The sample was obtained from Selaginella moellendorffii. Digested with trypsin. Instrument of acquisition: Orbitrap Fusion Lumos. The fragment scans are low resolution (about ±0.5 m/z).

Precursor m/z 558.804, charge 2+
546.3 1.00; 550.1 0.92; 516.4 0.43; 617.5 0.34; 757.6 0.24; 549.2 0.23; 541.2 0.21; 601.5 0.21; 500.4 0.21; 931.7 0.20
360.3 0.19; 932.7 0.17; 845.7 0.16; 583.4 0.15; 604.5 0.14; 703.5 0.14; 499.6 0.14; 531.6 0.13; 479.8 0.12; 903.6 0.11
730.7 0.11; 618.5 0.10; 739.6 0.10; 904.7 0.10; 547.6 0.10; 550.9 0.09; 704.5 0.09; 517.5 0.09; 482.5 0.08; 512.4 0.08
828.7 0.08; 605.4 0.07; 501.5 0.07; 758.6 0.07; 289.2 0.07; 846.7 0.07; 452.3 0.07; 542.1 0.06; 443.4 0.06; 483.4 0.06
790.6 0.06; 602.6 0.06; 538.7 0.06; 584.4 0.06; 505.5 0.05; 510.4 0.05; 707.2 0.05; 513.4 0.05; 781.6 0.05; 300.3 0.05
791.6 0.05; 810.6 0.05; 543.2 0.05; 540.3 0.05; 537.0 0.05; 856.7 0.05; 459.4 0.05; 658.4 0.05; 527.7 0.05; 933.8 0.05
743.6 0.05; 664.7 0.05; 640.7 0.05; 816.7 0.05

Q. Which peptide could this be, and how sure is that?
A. GTLDLTGVANR
Confidence: 99%

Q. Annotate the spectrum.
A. 289.2 y2; 360.3 y3; 459.4 y4; 516.4 y5; 617.5 y6; 730.7 y7; 845.7 y8; 500.4 b5; 601.5 b6; 658.4 b7; 757.6 b8; 828.7 b9; 482.5 b5-18; 583.4 b6-18; 739.6 b8-18; 810.6 b9-18; 550.1 p-18^2+; 501.5 b5 iso1; 517.5 y5 iso1; 584.4 b6-18 iso1; 602.6 b6 iso1; 618.5 y6 iso1; 758.6 b8 iso1; 846.7 y8 iso1

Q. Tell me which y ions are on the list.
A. y2, y3, y4, y5, y6, y7 and y8.